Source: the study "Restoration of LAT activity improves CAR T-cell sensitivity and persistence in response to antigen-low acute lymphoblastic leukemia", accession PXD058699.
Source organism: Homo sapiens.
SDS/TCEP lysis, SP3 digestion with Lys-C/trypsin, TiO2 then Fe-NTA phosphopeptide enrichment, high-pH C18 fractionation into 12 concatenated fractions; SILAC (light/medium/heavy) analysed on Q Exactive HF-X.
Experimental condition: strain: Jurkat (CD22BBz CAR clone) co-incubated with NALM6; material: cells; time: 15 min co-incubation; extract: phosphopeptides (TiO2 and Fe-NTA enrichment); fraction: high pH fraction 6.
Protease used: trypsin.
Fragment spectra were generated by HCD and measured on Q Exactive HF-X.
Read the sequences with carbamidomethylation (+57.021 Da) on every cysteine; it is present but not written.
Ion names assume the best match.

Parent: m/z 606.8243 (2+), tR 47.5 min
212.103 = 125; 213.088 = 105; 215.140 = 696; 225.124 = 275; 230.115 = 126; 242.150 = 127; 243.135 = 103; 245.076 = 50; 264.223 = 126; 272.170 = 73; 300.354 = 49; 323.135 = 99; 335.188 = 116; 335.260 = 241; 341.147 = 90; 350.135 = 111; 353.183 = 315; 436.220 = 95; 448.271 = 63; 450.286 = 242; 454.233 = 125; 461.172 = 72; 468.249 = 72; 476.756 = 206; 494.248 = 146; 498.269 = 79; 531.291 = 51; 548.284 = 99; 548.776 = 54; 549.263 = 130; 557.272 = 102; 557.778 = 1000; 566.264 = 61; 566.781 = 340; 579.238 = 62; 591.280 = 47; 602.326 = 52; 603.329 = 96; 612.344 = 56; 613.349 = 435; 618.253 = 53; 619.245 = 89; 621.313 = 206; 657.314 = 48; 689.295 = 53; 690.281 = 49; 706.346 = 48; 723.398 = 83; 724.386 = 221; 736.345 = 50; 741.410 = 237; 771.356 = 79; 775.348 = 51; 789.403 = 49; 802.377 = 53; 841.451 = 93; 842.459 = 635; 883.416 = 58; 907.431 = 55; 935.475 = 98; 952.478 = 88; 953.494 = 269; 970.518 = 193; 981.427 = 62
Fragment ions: y2 at 264.223; y3 at 335.260; y4 at 450.286; y5 at 613.349; y6 at 741.410; y7 at 842.459; y8 at 970.518; b2 at 243.135; y6-H2O at 723.398; y6-NH3 at 724.386; y8-NH3 at 953.494; y8-H2O^2 at 476.756; b2-H2O at 225.124; b3-H2O at 353.183; b4-H2O at 454.233; a2 at 215.140; int(QT-H2O) at 212.103; int(QT) at 230.115; int(LQ) at 242.150; int(YDA) at 350.135
Best match: ELQTQYDALK[Label:2H(4)] (confidence 0.99)
Elemental formula: C53H81[2H]4N13O19 | Calculated mass: 1211.6336 Da | Error: +0.4 ppm | Bond coverage: 7 of 9 | Protein match: Unconventional myosin-XVIIIa (MYO18A, Q92614) | Protein positions: 1328-1337 | Order taken from the database: E1-L2, L9-K10